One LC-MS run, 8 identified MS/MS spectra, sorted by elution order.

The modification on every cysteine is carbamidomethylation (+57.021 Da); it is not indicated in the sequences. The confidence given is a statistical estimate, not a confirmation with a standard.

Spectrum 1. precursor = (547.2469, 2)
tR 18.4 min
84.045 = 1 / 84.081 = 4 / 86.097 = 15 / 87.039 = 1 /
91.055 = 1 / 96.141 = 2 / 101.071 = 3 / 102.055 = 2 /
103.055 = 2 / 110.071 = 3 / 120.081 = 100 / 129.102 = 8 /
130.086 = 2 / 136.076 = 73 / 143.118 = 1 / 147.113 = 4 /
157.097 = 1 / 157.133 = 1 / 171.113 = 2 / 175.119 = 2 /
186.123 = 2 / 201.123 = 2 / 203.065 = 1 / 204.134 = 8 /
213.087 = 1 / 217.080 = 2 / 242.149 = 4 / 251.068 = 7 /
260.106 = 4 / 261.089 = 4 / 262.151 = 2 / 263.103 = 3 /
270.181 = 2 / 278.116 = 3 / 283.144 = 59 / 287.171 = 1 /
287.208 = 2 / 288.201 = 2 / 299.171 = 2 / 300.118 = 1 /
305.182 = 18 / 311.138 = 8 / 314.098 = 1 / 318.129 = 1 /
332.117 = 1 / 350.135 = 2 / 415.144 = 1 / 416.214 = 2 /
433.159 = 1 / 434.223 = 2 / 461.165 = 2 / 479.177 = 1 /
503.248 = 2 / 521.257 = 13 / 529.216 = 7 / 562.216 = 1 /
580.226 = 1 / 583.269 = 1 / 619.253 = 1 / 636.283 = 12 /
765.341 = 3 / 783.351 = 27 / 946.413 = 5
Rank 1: FYFDSETGK (99%)
Calculated mass: 1092.4764 Da | Cleavages seen: 8 of 8
Peaks accounted for: imm E-H2O 84.045 | imm K-NH3 84.081 | imm E 102.055 | imm F 120.081 | y1-H2O 129.102 | y1-NH3 130.086 | imm Y 136.076 | y1 147.113 | y2-H2O 186.123 | int. DS 203.065 | y2 204.134 | int. SE 217.080 | int. FD 263.103 | a2 283.144 | y3-H2O 287.171 | int. SET-H2O 300.118 | y3 305.182 | b2 311.138 | int. SET 318.129 | int. FDS 350.135 | y4-H2O 416.214 | int. DSET 433.159 | y4 434.223 | int. FDSE 479.177 | y5-H2O 503.248 | y5 521.257 | y6-NH3 619.253 | y6 636.283 | y7-H2O 765.341 | y7 783.351 | y8 946.413

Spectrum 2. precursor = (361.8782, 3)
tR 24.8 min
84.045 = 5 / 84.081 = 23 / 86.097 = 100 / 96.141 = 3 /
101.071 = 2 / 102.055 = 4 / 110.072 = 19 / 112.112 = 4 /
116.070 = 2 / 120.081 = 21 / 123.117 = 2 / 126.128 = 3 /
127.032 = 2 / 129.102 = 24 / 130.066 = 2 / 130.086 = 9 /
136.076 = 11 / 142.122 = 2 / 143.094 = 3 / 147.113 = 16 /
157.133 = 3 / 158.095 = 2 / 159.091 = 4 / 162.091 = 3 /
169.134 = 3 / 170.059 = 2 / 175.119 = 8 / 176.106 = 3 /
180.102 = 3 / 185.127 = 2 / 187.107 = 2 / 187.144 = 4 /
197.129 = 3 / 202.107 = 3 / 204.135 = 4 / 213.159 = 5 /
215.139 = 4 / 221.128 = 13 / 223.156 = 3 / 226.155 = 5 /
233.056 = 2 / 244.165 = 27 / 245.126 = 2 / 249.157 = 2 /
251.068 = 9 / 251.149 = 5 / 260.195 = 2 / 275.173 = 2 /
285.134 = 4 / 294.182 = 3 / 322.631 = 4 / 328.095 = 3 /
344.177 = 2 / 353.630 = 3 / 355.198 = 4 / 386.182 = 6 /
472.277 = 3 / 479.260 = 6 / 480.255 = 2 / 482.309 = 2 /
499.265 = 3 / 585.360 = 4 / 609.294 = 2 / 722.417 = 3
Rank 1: ITFHLVEPK (98%)
Calculated mass: 1082.6124 Da | Cleavages seen: 7 of 8
Peaks accounted for: imm E-H2O 84.045 | imm K-NH3 84.081 | imm L/I 86.097 | imm E 102.055 | imm H 110.072 | imm F 120.081 | y1-H2O 129.102 | y1-NH3 130.086 | y1 147.113 | y3++ 187.107 | a2 187.144 | b2-H2O 197.129 | int. LV 213.159 | b2 215.139 | int. HL-CO 223.156 | y2-H2O 226.155 | y2 244.165 | int. HL 251.149 | int. FH 285.134 | y3-H2O 355.198 | int. TFH 386.182 | y4 472.277 | int. HLVE 479.260 | b4 499.265 | y5 585.360 | y6 722.417

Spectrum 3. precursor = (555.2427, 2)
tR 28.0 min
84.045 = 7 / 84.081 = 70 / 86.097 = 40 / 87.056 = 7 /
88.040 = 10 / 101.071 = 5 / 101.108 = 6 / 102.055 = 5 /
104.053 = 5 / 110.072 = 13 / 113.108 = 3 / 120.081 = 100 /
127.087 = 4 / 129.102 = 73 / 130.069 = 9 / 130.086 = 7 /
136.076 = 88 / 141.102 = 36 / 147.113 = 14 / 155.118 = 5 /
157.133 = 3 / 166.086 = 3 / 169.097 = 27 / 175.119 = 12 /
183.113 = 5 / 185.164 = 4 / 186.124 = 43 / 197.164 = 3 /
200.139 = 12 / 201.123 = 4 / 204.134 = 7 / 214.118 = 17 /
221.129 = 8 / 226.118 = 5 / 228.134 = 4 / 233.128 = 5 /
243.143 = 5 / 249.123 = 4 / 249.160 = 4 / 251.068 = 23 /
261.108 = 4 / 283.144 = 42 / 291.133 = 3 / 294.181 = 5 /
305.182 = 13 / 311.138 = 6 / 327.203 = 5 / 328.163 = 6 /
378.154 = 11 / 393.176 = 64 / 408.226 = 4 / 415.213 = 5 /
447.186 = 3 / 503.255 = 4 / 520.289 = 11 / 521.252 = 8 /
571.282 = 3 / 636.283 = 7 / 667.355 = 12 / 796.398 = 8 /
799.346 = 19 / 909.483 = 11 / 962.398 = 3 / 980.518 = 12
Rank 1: FYYDSETGK (95%)
Calculated mass: 1108.4713 Da | Cleavages seen: 7 of 8
Peaks accounted for: imm E-H2O 84.045 | imm K-NH3 84.081 | imm D 88.040 | imm K 101.108 | imm E 102.055 | imm F 120.081 | y1-H2O 129.102 | y1-NH3 130.086 | imm Y 136.076 | y1 147.113 | y2-H2O 186.124 | y2 204.134 | a2 283.144 | y3 305.182 | b2 311.138 | y5 521.252 | y6 636.283 | y7 799.346 | y8 962.398

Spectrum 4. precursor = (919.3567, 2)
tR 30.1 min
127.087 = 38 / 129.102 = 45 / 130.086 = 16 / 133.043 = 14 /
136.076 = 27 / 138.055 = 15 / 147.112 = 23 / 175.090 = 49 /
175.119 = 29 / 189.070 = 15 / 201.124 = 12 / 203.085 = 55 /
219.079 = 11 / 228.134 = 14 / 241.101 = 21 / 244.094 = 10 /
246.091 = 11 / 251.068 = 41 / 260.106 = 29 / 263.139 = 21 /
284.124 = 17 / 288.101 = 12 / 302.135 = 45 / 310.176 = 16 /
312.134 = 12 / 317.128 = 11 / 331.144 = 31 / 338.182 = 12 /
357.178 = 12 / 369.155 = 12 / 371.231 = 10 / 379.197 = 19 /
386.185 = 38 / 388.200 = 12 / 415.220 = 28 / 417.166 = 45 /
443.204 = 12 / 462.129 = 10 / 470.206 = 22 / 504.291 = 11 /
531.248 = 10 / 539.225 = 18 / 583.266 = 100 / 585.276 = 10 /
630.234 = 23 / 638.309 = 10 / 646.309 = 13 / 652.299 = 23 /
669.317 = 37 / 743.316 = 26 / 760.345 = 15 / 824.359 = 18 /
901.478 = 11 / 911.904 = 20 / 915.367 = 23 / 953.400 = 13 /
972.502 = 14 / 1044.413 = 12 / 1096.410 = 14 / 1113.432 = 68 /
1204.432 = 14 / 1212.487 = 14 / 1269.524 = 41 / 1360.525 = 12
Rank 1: AMAGM(+15.99)GVCEGDLCCYK (98%)
Calculated mass: 1836.6973 Da | Cleavages seen: 11 of 15
Peaks accounted for: y1-H2O 129.102 | y1-NH3 130.086 | imm C(cam) 133.043 | imm Y 136.076 | y1 147.112 | a2 175.090 | b2 203.085 | int. MAG 260.106 | y2 310.176 | int. GVC 317.128 | b4 331.144 | int. CEGD 462.129 | y3 470.206 | y4 630.234 | y5 743.316 | y7 915.367 | y8 1044.413 | y9 1204.432 | y11 1360.525

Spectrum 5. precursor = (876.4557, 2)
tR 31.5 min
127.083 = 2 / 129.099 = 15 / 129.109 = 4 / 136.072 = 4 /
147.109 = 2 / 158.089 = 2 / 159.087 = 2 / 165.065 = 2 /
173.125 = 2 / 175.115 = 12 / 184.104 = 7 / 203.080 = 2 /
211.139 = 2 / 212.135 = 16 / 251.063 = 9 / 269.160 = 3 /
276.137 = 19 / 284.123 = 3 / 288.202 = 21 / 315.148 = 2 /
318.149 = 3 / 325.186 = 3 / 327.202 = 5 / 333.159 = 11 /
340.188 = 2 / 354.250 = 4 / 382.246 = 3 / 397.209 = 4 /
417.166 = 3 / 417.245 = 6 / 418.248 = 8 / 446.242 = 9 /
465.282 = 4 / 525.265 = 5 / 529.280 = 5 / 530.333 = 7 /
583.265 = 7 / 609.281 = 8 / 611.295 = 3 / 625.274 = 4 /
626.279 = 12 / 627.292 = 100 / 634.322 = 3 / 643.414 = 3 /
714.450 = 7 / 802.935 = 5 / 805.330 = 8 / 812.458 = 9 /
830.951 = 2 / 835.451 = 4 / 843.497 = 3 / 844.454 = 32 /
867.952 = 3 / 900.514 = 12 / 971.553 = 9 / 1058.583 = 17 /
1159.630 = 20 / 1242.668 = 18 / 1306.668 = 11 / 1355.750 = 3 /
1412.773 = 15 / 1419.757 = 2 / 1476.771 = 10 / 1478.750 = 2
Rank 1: M(+15.99)KGIM(+15.99)TSAGEAILEIR (99%)
Calculated mass: 1750.8957 Da | Cleavages seen: 14 of 15
Peaks accounted for: b3-CH4SO 269.160 | b2 276.137 | y2 288.202 | b3-H2O 315.148 | int. GIM(+15.99) 318.149 | b3 333.159 | b4-CH4SO 382.246 | y3 417.245 | a4 418.248 | b4 446.242 | b5-CH4SO 529.280 | y4 530.333 | y5 643.414 | y6 714.450 | y15++ 802.935 | y7 843.497 | precursor-CH4SO++ 844.454 | y8 900.514 | y9 971.553 | y10 1058.583 | y11 1159.630 | y12-CH4SO 1242.668 | y12 1306.668 | y13-CH4SO 1355.750 | y14-CH4SO 1412.773 | y13 1419.757 | y14 1476.771

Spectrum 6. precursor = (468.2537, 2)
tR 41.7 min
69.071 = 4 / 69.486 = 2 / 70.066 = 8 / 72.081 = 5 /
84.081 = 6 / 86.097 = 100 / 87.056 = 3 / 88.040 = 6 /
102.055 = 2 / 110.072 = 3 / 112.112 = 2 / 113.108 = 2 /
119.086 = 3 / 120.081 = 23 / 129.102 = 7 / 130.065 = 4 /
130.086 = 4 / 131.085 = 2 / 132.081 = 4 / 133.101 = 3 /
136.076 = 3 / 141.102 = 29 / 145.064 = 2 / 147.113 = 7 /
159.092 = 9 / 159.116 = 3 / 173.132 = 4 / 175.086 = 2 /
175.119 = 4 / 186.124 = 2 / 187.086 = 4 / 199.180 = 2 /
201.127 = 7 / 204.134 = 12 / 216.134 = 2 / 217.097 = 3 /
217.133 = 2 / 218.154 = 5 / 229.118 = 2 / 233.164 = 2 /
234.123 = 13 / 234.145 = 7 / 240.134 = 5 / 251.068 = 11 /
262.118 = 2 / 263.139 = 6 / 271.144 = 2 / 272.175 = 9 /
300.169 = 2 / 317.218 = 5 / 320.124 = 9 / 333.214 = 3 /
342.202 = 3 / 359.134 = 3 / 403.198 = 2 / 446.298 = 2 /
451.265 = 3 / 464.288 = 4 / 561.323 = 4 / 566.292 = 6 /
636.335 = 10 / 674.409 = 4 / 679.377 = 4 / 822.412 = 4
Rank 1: IWGDFLGK (90%)
Calculated mass: 934.4913 Da | Cleavages seen: 6 of 7
Peaks accounted for: imm K-NH3 84.081 | imm L/I 86.097 | imm D 88.040 | imm F 120.081 | y1-H2O 129.102 | y1-NH3 130.086 | y1 147.113 | imm W 159.092 | y2-H2O 186.124 | y2 204.134 | a2 272.175 | b2 300.169 | y3 317.218 | int. GDF 320.124 | int. WGD 359.134 | y7-NH3++ 403.198 | y4 464.288 | y6 636.335 | y7 822.412

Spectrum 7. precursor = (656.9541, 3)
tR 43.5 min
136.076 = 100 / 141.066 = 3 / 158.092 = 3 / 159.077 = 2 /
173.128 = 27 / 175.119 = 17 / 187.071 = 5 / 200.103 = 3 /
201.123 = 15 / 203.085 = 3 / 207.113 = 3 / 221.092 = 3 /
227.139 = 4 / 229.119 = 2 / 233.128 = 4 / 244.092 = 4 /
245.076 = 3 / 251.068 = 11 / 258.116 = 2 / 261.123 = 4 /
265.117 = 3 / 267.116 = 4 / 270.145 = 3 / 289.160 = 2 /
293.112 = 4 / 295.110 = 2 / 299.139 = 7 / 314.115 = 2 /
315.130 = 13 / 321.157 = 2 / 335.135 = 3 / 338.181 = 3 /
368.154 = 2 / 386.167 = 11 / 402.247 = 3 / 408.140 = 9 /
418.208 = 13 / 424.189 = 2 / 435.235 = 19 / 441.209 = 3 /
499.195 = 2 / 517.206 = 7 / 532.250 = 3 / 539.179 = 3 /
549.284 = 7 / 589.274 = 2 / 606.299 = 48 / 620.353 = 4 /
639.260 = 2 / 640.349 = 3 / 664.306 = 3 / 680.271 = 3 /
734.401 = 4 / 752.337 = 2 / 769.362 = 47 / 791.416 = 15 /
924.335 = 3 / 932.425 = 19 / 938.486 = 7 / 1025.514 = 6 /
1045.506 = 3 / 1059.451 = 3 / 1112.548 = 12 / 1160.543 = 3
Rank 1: ADQAMYEDLYYGNPYR (99%)
Calculated mass: 1967.8360 Da | Cleavages seen: 13 of 15
Peaks accounted for: imm Y 136.076 | y1-NH3 158.092 | a2 159.077 | y1 175.119 | b2 187.071 | int. QA 200.103 | int. DL-CO 201.123 | int. AM 203.085 | int. YG 221.092 | int. DL 229.119 | int. PY-CO 233.128 | int. DQ 244.092 | int. ED 245.076 | int. PY 261.123 | int. YE-CO 265.117 | int. MY-CO 267.116 | int. YE 293.112 | int. MY 295.110 | b3 315.130 | y2-NH3 321.157 | int. YGN 335.135 | y2 338.181 | b4-H2O 368.154 | b4 386.167 | int. YED 408.140 | y3-NH3 418.208 | y3 435.235 | b5-H2O 499.195 | b5 517.206 | y4-NH3 532.250 | int. MYED 539.179 | y5-NH3 589.274 | y5 606.299 | b6 680.271 | y6-NH3 752.337 | y6 769.362 | b8 924.335 | y7 932.425 | y8 1045.506 | y9 1160.543

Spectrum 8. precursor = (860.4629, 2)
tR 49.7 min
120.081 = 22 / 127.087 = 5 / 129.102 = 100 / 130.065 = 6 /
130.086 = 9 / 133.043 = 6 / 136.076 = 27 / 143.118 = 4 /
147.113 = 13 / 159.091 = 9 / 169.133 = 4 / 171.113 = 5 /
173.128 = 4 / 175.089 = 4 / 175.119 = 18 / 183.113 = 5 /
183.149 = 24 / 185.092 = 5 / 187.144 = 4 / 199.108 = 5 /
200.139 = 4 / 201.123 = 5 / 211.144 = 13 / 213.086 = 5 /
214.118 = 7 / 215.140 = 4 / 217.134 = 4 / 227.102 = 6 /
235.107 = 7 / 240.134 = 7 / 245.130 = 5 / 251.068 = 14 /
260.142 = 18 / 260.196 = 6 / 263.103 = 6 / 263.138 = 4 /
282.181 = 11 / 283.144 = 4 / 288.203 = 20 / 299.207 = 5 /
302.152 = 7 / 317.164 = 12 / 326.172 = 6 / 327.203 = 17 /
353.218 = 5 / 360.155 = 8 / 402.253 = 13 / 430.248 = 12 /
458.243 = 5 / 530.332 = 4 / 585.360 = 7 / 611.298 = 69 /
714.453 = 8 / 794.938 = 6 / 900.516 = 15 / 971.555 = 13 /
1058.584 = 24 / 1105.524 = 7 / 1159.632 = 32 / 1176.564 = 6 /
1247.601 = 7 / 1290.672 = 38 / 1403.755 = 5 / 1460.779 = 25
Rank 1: MKGIMTSAGEAILEIR (99%)
Calculated mass: 1718.9059 Da | Cleavages seen: 12 of 15
Peaks accounted for: y1 175.119 | b2 260.142 | y2 288.203 | int. KGI 299.207 | int. GIM 302.152 | b3 317.164 | a4 402.253 | b4 430.248 | y4 530.332 | y6 714.453 | y15++ 794.938 | y8 900.516 | y9 971.555 | y10 1058.584 | y11 1159.632 | y12 1290.672 | y13 1403.755 | y14 1460.779

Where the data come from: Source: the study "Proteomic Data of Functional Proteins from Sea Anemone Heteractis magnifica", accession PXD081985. Proteins of the sea anemone Heteractis magnifica tentacle and column were profiled by integrating transcriptome and shotgun proteomics to catalogue venom and functional protein families. This deposit holds tissue proteome runs; the tissues were compared descriptively. Conditions of this sample: organism: Heteractis magnifica; material: tentacle tissue. The protease used was trypsin. Data were collected with HCD fragmentation on Q Exactive.